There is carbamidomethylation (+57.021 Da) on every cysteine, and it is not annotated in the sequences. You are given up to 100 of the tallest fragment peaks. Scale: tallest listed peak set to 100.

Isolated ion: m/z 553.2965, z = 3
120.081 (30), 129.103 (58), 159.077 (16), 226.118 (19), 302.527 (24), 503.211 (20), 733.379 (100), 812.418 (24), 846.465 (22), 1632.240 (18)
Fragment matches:
mz,ion
733.379,y7
129.103,y1-H2O
120.081,imm F
812.418,b7
846.465,y8
503.211,b4
159.077,internal-TG
Best candidate: FAHM[Oxidation]PLVLGETGNKK
Assignment confidence: 0.60
Runners-up: something unlisted (prob. 0.40)

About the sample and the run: Sample source (organism): Microbacterium sp. Proteins were subjected to digestion with trypsin. Acquired on Q Exactive HF.